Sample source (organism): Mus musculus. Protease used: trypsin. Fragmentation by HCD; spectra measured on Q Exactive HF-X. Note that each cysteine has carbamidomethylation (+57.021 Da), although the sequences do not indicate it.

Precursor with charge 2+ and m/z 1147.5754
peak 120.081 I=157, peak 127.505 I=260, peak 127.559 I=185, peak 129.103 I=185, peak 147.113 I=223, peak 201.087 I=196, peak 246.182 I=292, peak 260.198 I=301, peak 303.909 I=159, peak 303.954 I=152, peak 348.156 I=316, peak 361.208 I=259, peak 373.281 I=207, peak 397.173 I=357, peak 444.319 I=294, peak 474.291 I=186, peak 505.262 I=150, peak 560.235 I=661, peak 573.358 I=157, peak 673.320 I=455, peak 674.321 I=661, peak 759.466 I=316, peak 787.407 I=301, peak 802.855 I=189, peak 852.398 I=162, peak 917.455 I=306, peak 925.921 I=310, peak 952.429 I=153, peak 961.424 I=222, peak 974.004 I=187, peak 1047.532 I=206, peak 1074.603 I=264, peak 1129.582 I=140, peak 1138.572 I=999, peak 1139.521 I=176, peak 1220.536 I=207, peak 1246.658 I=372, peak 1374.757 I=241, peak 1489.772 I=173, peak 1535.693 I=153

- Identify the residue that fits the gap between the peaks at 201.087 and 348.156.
  The two peaks differ by 147.069; this matches phenylalanine (F), residue mass 147.068.

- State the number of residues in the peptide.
  21 residues.

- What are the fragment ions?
  * 147.113 = y1
* 260.198 = y2
* 373.281 = y3
* 444.319 = y4
* 573.358 = y5
* 759.466 = y7
* 1074.603 = y10
* 1246.658 = y12
* 1374.757 = y13
* 1489.772 = y14
* 917.455 = y17²⁺
* 974.004 = y18²⁺
* 1047.532 = y19²⁺
* 201.087 = b2
* 348.156 = b3
* 1220.536 = b11
* 1535.693 = b14
* 925.921 = b17²⁺
* 961.424 = b18²⁺
* 129.103 = y1-H2O
* 802.855 = b15-H2O²⁺
* 852.398 = b16-H2O²⁺
* 952.429 = b18-H2O²⁺
* 1138.572 = p-H2O²⁺
* 120.081 = imm. F

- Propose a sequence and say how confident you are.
  - EAFLNTEDKGDSLDSVEALIK, high